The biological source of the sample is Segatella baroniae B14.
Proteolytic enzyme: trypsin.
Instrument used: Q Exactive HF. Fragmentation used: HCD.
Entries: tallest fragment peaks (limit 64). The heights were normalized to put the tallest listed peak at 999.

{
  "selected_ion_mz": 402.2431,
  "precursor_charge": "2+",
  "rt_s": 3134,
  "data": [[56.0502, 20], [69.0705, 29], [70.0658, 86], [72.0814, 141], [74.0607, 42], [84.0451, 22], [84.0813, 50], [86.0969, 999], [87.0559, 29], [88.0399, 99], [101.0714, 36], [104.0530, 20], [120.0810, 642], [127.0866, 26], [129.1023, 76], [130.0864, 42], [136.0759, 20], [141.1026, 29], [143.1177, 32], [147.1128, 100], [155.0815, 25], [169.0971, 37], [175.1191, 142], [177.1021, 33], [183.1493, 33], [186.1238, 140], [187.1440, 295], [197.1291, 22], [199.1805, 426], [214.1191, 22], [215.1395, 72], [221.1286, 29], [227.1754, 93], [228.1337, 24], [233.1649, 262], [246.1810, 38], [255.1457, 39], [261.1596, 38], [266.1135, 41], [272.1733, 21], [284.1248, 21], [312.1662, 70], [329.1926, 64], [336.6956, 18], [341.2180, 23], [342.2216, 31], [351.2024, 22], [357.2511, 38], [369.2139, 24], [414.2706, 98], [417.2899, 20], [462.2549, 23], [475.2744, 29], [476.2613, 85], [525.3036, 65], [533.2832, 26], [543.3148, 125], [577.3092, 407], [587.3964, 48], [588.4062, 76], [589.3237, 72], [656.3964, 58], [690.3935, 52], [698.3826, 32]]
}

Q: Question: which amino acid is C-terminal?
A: Arginine, R.

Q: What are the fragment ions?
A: {"y1+ +R": 175.12, "y2+ +P": 272.17, "y3+ +G": 329.19, "y4+ +F": 476.26, "y5+ +T": 577.31, "y6+ +I": 690.39, "b2+ +II": 227.18, "y2-NH3+": 255.15, "y3-NH3+": 312.17, "y6-H2O++": 336.70, "a2+": 199.18, "internal GP-CO": 127.09, "internal GP": 155.08, "internal IT-CO": 187.14, "internal IT-H2O": 197.13, "internal IT": 215.14, "immonium P": 70.07, "immonium T": 74.06, "immonium L/I": 86.10, "immonium F": 120.08}

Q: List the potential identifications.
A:
- IITFGPR (confidence 99%)

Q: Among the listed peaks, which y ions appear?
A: y1, y2, y3, y4, y5 and y6.

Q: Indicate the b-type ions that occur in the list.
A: b2.

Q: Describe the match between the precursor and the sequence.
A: Calculation gives m/z 402.2423, hence an error of +1.9 ppm.

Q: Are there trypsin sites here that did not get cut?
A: No.